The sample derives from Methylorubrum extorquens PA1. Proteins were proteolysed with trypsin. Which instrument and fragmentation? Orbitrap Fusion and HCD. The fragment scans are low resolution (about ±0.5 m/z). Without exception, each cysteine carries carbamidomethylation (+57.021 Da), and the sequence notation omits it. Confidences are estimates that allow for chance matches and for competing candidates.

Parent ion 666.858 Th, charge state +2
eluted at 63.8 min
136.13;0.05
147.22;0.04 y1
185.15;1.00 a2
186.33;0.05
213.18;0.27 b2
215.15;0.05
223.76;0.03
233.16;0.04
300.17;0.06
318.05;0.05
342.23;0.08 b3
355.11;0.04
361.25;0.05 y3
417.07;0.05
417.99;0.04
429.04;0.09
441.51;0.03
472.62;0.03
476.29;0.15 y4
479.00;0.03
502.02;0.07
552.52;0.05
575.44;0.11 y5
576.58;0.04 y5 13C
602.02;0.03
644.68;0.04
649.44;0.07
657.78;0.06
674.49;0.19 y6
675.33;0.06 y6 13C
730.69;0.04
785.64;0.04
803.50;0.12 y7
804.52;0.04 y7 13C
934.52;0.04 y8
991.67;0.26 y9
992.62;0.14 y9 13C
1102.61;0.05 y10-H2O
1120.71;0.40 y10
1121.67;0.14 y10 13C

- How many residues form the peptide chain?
  12 residues in total.

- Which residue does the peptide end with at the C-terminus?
  Lysine, i.e. K.

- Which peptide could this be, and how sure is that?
  1. VIEGMEVVDTIK 99%

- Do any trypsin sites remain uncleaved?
  None present.

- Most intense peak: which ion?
  The annotation at m/z 185.15 is a2, which stands for the first 2 residues (VI), charge 1+, minus CO.